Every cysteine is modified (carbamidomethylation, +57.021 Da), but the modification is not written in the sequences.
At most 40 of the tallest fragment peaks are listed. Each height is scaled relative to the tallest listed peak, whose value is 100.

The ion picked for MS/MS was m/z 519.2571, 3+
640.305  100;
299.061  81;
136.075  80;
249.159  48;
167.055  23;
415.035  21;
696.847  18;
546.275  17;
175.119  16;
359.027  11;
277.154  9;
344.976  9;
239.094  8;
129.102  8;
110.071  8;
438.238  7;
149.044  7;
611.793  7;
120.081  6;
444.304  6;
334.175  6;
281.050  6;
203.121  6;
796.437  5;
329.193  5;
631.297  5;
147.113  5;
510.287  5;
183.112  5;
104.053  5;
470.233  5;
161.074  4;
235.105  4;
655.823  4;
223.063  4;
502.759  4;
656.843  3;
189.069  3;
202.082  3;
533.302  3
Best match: YLGMSEASASDIRR - 99%
PTMs: none
Elemental formula: C64H106N20O23S
Precursor mass error: +2.2 ppm
Backbone bonds with an ion: 8 of 13
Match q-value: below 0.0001
From protein: NADP-dependent oxidoreductase domain-containing protein (AXG93_4905s1160, A0A176VKX2)
Protein's organism: Marchantia polymorpha
Observed mass: 1554.749 Da
Order not shown by the fragments: A7-D11, I12-R13
Annotated peaks:
mz,ion
104.053,imm M
136.075,imm Y
161.074,int(GM-CO)
175.119,y1+
189.069,int(GM)
249.159,a2+
277.154,b2+
334.175,b3+
438.238,y8++
444.304,y3+
502.759,y9++
546.275,y10++
611.793,y11++
631.297,y12-H2O++
640.305,y12++
696.847,y13++

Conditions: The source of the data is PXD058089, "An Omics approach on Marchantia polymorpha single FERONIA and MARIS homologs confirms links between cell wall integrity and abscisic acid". Derived from Marchantia polymorpha. Conditions of this sample: run type: fraction series; material: thallus with rhizoids; pooled conditions: Tak-1, Tak-2, Mpfer-1, Mpmri-1; extract: strong cation exchange fractionation; fraction: SCX fraction 8. Proteolytic enzyme: trypsin. Fragmentation: HCD; instrument: Q Exactive Plus.